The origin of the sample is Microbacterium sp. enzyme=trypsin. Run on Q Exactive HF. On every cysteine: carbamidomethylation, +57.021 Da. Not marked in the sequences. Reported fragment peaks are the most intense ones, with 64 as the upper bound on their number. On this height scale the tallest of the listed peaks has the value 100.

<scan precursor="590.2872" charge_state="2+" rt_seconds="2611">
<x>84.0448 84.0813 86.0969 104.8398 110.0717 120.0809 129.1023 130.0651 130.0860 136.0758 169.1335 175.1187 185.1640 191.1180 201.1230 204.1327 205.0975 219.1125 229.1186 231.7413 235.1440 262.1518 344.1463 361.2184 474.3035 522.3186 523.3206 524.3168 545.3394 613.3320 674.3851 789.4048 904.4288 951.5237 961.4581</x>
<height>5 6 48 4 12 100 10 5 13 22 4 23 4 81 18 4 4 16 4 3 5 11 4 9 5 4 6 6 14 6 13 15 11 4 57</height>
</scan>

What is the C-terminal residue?
Arginine, symbol R.

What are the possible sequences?
AFGDDEALVSR (0.99)

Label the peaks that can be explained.
immonium E-H2O = 84.0448; immonium L/I = 86.0969; immonium F = 120.0809; y1 = 175.1187; a2 = 191.1180; int. FG = 205.0975; b2 = 219.1125; y2 = 262.1518; y3 = 361.2184; y4 = 474.3035; y5 = 545.3394; y6 = 674.3851; y7 = 789.4048; y8 = 904.4288; y9 = 961.4581

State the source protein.
Glycoside hydrolase family 3 N-terminal domain-containing protein (PWF71_04005, A0AAJ6AS33, Microbacterium maritypicum), residues 138 to 148 (shared; other genes: 3).

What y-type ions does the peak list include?
y1, y2, y3, y4, y5, y6, y7, y8 and y9.